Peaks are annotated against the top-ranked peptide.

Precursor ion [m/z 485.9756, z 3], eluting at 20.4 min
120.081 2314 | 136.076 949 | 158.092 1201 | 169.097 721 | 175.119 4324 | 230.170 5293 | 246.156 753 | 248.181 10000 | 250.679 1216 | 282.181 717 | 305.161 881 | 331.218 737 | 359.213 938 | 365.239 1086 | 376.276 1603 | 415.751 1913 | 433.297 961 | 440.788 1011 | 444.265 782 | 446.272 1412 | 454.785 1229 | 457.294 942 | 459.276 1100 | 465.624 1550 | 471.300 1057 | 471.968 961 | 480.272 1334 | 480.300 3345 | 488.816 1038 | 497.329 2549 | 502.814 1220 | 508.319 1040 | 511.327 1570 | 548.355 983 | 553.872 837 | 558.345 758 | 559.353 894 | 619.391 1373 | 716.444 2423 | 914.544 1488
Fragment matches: y1 +R (175.119) | y4 +LLF (548.355) | y5 +A (619.391) | y6 +P (716.444) | y8 +PT (914.544) | b6++ (454.785) | b7++ +L (511.327) | y1-NH3 (158.092) | y2-NH3 (305.161) | b6-NH3++ (446.272) | b7-NH3++ (502.814) | b8-NH3++ (559.353) | precursor-NH3+++ (480.300) | int(PAL) (282.181) | immonium F (120.081) | cleaved tag (230.170)
Top candidate: (tmt)-RRPTPALLFR
Certainty: very strong
PTMs: a TMT 6/10/11-plex tag on the N-terminus; Formula: C64[13C]4H115N20[15N]O14; Theoretical neutral mass: 1454.9037 Da; Precursor error: +0.9 ppm; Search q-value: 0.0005; From protein: Protein phosphatase 1 regulatory subunit 1B (Ppp1r1b, Q6J4I0); Protein positions: 31-40; Measured neutral mass: 1454.905 Da; Order taken from the database: R1-R2, P3-T4, L8-F9

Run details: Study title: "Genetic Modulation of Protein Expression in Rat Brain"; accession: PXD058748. Species of origin: Rattus norvegicus. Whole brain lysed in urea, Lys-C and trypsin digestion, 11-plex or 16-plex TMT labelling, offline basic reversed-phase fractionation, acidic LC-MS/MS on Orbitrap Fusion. Conditions of this sample: material: whole brain. Digest: trypsin. Fragmentation: HCD; instrument: Orbitrap Fusion.